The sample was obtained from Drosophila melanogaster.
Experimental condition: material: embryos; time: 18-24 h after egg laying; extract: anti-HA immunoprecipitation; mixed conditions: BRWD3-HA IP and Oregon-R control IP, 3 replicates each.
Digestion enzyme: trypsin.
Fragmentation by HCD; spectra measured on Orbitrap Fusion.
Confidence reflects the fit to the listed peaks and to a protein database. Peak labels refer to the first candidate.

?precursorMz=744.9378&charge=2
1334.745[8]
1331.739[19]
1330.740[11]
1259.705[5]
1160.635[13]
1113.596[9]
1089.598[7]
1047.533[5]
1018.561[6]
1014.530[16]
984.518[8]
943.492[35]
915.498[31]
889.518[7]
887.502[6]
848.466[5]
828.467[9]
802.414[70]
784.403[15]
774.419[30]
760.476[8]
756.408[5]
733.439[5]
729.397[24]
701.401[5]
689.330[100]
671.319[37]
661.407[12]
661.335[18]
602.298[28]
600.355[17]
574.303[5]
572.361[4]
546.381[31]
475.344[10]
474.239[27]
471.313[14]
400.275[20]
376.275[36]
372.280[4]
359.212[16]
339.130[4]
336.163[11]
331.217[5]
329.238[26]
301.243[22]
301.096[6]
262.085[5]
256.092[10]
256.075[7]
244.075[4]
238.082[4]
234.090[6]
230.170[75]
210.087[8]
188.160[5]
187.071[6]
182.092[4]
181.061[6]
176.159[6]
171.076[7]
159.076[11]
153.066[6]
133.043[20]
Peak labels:
230.170	cleaved tag
301.243	a1
329.238	b1
372.280	a2
376.275	y1
400.275	b2
471.313	b3
475.344	y2
546.381	y3
572.361	a4
600.355	b4
661.407	y4
701.401	a5
729.397	b5
760.476	y5
828.467	b6
889.518	y6
915.498	a7
943.492	b7
1014.530	b8
1018.561	y7
1089.598	y8
1113.596	b9
1160.635	y9
Hits:
- (+229.16)-VAAEEVDAVK(+229.16) (confidence 0.99)
Monoisotopic mass: 1487.8601 Da; Share of listed intensity explained: 44%; Bonds covered: 9 of 9; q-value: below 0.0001; From protein: Anon1A4 (Df31, O16043); Residues: 17-26; Protein's organism: Drosophila melanogaster